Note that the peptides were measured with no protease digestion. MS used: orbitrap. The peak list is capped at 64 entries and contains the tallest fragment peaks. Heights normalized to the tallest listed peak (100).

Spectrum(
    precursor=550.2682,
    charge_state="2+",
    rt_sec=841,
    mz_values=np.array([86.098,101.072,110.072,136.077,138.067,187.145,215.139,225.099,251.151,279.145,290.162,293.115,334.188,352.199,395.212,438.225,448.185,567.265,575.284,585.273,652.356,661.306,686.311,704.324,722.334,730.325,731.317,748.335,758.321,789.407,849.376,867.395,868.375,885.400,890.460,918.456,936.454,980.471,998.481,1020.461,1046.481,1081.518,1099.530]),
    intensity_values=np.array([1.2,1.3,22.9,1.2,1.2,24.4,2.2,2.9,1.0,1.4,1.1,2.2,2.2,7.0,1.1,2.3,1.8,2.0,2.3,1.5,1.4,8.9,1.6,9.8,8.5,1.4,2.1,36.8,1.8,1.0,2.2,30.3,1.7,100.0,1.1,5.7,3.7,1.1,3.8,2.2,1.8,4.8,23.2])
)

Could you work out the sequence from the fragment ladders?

The neutral mass calculated from the precursor m/z 550.2682 and charge 2+ is 1098.522 Da.

y ladder, read from the C-terminal end, beginning with water plus a proton (19.018):
y? 448.185: +429.167 = a gap of unknown composition
y? 661.306: +213.121 = possibly G + R, or N + V (order not shown)
y? 748.335: +87.029 = S
y? 885.400: +137.065 = H
y? 998.481: +113.081 = L/I
Whole peptide (MH+) minus the last y ion: 101.05 = T

b series from the N-terminal end, starting value H+ (1.007):
b2 215.139: +214.132 = possibly L/I + T (order not shown)
b3 352.199: +137.060 = H
b? 652.356: +300.157 = a gap of unknown composition
b? 789.407: +137.051 = H
b? 918.456: +129.049 = E
Final b -> MH+ less water: 163.06 = Y

That gives TLHS{213.121}HEY; these steps do not settle the rest. I and L are not distinguished.

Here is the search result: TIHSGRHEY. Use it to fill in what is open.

GR accounts for the 213.121 gap (calc. 213.123).
Whole peptide: calculated 1098.521 Da, measured 1098.522.

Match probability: 99%
Annotation:
- y3, 448.185
- y5, 661.306
- y6, 748.335
- y7, 885.400
- y8, 998.481
- b2, 215.139
- b3, 352.199
- b6, 652.356
- b7, 789.407
- b7 2+, 395.212
- b8, 918.456
- y2-H2O, 293.115
- y6-H2O, 730.325
- y6-NH3, 731.317
- y7-H2O, 867.395
- y7-NH3, 868.375
- y8-H2O, 980.471
- b3-H2O, 334.188
- a2, 187.145
- a8, 890.460
- parent, 1099.530
- internal HS, 225.099
- internal IH, 251.151
- internal HSGR, 438.225
- immonium L/I, 86.098
- immonium H, 110.072
- immonium Y, 136.077